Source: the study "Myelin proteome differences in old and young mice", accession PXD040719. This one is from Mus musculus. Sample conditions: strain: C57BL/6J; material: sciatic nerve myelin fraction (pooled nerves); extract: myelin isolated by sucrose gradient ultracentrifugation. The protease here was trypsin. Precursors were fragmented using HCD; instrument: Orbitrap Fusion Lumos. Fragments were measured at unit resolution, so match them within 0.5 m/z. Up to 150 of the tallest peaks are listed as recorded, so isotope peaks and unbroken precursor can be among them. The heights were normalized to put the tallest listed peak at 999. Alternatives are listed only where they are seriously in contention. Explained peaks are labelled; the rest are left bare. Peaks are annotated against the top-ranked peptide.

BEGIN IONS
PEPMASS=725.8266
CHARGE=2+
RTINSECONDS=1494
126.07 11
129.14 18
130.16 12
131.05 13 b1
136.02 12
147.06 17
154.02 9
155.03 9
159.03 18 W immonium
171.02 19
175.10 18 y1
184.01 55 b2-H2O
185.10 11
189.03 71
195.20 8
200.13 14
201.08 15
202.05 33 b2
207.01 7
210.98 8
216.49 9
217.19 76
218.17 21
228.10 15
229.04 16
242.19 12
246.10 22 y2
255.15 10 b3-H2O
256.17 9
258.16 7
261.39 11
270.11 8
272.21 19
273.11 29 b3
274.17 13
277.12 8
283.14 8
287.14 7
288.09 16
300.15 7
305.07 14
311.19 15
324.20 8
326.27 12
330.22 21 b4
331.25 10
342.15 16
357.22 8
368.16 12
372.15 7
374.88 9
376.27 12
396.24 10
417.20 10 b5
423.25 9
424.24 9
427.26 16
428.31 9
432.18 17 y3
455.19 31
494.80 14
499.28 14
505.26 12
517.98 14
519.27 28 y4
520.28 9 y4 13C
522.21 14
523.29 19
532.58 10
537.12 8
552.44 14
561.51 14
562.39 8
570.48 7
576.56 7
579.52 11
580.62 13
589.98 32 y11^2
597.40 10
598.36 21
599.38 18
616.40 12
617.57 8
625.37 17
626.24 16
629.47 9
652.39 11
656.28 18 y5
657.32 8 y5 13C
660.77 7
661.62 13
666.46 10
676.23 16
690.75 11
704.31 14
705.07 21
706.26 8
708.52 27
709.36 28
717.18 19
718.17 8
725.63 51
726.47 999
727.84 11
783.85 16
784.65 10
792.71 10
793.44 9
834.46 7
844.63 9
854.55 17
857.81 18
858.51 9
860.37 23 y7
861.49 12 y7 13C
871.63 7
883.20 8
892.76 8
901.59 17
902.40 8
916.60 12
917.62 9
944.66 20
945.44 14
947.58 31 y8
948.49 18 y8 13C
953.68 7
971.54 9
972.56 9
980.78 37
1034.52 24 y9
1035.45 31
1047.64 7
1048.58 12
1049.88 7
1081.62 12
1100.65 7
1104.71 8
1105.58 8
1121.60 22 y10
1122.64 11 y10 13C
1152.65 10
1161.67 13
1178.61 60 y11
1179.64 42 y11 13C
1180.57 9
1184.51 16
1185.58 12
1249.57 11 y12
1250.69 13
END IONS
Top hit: [Carbamyl]-SAAGSSSGFHSWAR - 90%
Modifications: carbamylation on the N-terminus
Calculated mass: 1449.6385 Da
Share of listed intensity explained: 18%
Bond coverage: 12 of 13
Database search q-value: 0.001
Organism: Mus musculus
Precursor neutral mass: 1449.639 Da